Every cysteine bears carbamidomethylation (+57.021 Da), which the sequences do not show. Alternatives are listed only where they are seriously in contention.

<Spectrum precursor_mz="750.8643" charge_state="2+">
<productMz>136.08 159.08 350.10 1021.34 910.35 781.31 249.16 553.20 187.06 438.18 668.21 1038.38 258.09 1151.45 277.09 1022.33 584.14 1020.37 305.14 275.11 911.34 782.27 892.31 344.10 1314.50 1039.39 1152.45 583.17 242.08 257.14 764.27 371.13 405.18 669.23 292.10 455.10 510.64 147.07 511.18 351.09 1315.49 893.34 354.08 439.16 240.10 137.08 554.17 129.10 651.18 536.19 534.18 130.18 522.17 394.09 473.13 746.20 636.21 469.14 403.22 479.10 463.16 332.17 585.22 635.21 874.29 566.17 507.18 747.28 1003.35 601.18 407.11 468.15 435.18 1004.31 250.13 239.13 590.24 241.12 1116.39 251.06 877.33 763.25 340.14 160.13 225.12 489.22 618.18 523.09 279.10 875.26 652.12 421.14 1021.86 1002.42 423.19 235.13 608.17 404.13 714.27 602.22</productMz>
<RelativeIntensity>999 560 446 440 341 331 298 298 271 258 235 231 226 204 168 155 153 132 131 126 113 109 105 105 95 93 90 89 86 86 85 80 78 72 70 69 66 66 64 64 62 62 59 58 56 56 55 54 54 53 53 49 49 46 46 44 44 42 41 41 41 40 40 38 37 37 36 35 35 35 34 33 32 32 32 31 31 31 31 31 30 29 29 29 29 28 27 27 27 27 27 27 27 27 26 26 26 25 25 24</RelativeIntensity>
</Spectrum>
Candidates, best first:
1) SVYLQELDDYQK, 99%
Formula: C67H101N15O24 | Error: -0.2 ppm | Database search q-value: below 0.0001 | Precursor neutral mass: 1499.714 Da
Fragment annotation: 147.07 -> y1; 275.11 -> y2; 438.18 -> y3; 553.20 -> y4; 668.21 -> y5; 781.31 -> y6; 910.35 -> y7; 1038.38 -> y8; 1151.45 -> y9; 1314.50 -> y10; 187.06 -> b2; 350.10 -> b3; 463.16 -> b4; 129.10 -> y1-H2O; 257.14 -> y2-H2O; 258.09 -> y2-NH3; 421.14 -> y3-NH3; 536.19 -> y4-NH3; 651.18 -> y5-NH3; 763.25 -> y6-H2O; 764.27 -> y6-NH3; 892.31 -> y7-H2O; 1020.37 -> y8-H2O; 1021.34 -> y8-NH3; 332.17 -> b3-H2O; 159.08 -> a2; 435.18 -> a4; 136.08 -> immonium Y; 351.09 -> b3 iso1; 439.16 -> y3 iso1; 554.17 -> y4 iso1; 652.12 -> y5-NH3 iso1; 669.23 -> y5 iso1; 782.27 -> y6 iso1; 911.34 -> y7 iso1; 1039.39 -> y8 iso1; 1152.45 -> y9 iso1; 1315.49 -> y10 iso1

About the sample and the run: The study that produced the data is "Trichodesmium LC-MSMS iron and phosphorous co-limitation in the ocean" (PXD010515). Material from Trichodesmium erythraeum IMS101 was analysed. Sample conditions: strain: IMS101. Proteolysis: trypsin. Which instrument? Orbitrap Fusion. MS2 resolution: low (0.5 m/z tolerance).